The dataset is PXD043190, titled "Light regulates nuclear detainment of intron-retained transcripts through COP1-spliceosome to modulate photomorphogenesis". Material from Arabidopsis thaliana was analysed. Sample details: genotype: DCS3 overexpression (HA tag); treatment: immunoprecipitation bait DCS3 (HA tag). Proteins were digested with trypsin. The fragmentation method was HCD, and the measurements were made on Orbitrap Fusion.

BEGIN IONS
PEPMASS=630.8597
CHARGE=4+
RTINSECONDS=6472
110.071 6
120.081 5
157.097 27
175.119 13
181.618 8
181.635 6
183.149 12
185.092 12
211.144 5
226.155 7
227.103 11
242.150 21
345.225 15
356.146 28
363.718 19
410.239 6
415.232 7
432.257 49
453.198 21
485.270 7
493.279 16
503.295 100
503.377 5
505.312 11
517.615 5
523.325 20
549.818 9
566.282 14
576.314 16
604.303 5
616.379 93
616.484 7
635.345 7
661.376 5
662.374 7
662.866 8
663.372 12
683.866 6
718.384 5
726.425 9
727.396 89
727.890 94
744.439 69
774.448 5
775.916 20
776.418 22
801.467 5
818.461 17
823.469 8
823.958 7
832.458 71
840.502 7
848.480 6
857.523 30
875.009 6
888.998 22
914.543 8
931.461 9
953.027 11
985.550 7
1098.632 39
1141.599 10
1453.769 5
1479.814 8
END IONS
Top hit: SPPKIPEVHIPEEPILQLASGLR
Confidence in the match: moderate, 70%
Lower-ranked matches: SPPKIPEVHIPEEPLLQLASGLR (very low, 30%)
Matched peaks for the leading candidate:
ion	m/z
immonium H	110.071
a2+	157.097
y1+	175.119
int IP-CO	183.149
b2+	185.092
int IP	211.144
int PK	226.155
int PE	227.103
int LQ	242.150
y3+	345.225
int PEE	356.146
y7-H2O++	363.718
b4+	410.239
y4-NH3+	415.232
y4+	432.257
int PEEP	453.198
b9++	493.279
y5+	503.295
b5-H2O+	505.312
b14+++	517.615
b5+	523.325
b10++	549.818
int PEEPI	566.282
int PEVHI	576.314
y6+	616.379
b12++	662.866
y12++	663.372
b13-H2O++	718.384
y7-H2O+	726.425
b13++	727.396
y7+	744.439
b14++	775.916
b14++ isotope	776.418
b15++	832.458
y8-NH3+	840.502
b8+	848.480
y8+	857.523
b16++	888.998
b17++	953.027
b9+	985.550
b10+	1098.632
b13+	1453.769